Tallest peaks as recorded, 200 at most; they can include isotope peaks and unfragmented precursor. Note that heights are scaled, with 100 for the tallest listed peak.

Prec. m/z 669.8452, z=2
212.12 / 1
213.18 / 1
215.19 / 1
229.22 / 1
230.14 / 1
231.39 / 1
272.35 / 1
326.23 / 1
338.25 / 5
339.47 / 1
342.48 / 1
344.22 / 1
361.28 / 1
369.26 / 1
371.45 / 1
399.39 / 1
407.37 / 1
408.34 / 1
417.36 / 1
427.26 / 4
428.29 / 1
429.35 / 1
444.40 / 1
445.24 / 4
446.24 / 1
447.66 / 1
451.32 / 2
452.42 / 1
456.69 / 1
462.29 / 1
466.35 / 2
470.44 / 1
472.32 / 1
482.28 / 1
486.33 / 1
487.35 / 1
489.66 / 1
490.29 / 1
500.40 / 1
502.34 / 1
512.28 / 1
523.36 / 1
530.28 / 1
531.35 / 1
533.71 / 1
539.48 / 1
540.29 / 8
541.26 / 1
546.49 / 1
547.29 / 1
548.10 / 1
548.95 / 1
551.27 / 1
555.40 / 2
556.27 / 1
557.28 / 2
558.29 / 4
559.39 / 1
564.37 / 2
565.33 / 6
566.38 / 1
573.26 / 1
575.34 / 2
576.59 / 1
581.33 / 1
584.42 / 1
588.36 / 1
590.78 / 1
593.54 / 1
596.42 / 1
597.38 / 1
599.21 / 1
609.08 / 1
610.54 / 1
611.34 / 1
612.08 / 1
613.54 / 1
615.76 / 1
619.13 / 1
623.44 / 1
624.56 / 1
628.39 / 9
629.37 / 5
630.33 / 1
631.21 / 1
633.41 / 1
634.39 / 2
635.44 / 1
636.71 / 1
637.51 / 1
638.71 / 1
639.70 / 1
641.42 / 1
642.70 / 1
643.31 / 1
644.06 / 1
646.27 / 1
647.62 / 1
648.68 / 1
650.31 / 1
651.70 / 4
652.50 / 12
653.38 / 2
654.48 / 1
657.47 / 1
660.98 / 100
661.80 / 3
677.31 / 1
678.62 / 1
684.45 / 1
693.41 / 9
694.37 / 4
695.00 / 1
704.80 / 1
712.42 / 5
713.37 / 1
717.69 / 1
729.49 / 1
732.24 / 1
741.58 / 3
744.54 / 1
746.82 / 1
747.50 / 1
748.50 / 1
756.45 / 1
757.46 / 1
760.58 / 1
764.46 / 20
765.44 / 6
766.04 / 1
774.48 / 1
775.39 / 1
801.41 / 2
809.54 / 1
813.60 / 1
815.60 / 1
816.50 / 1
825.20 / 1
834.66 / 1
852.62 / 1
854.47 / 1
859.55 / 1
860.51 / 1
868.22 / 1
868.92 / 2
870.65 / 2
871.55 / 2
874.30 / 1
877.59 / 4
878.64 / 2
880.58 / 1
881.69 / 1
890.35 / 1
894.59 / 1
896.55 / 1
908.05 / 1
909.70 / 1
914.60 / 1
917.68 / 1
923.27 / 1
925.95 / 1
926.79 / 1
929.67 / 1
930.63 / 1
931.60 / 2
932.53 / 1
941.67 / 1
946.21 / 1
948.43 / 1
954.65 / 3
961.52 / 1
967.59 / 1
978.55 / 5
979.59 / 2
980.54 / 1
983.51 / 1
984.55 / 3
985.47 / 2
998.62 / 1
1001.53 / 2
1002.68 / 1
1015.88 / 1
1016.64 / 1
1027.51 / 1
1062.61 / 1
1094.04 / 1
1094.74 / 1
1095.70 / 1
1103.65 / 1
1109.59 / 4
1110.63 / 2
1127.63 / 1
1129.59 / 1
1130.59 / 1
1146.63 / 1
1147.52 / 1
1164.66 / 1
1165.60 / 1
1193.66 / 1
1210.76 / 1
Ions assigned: 338.25 y2, 451.32 y3, 565.33 y4, 693.41 y5, 764.46 y6, 877.59 y7, 978.55 y8, 1109.59 y9, 555.40 y9^2, 575.34 b5, 445.24 b4-NH3, 557.28 b5-H2O, 558.29 b5-NH3, 628.39 b6-H2O, 871.55 b8-NH3, 984.55 b9-NH3, 660.98 prec-H2O^2, 446.24 b4-NH3 M+1, 452.42 y3 M+1, 559.39 b5-NH3 M+1, 566.38 y4 M+1, 694.37 y5 M+1, 765.44 y6 M+1, 878.64 y7 M+1, 979.59 y8 M+1, 985.47 b9-NH3 M+1, 1110.63 y9 M+1
Shortlist:
1. QTMTLAQNLYR [99%]
Modified residues: none | Formula: C57H95N17O18S | Calculated monoisotopic mass: 1337.6762 Da | Neutral mass: 1337.676 Da

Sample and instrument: Species listed for the study: Bathymodiolus thermophilus and Bathymodiolus azoricus. Sample details: material: gill tissue. Cleaved with trypsin. MS2 resolution: low (0.5 m/z tolerance).